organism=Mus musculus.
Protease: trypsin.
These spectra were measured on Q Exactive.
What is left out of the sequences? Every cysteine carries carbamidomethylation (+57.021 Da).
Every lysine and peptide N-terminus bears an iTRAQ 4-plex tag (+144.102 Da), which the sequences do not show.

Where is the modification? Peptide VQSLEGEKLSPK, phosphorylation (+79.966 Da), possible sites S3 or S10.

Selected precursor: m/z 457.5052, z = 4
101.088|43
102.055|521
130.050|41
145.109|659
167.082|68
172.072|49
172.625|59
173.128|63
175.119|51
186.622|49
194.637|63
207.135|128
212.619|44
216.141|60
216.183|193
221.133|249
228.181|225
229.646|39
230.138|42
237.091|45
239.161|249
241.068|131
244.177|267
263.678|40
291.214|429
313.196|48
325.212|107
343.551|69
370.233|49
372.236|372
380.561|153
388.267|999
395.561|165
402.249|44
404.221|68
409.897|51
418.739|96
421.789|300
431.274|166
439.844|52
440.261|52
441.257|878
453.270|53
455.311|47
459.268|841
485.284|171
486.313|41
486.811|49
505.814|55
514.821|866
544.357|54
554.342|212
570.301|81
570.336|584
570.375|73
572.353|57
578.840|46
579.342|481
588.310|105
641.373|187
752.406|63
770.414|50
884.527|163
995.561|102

The observation of b3 at 459.268 and b4 at 572.353 is consistent with S10 and inconsistent with S3. Modified at S10: VQSLEGEKLS[Phospho]PK.

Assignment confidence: high, 99%
Ions assigned: 102.055 -> Imm-E | 145.109 -> intact tag | 194.637 -> y2++ | 216.183 -> a1 | 244.177 -> b1 | 291.214 -> y1 | 372.236 -> b2 | 388.267 -> y2 | 402.249 -> internal EK | 421.789 -> y5-H3PO4++ | 431.274 -> a3 | 441.257 -> b3-H2O | 459.268 -> b3 | 486.313 -> y6-H3PO4++ | 486.811 -> y6-H3PO4++ M+1 | 514.821 -> y7-H3PO4++ | 544.357 -> a4 | 554.342 -> b4-H2O | 570.375 -> y4-H3PO4 | 572.353 -> b4 | 579.342 -> y8-H3PO4++ | 588.310 -> internal EGEK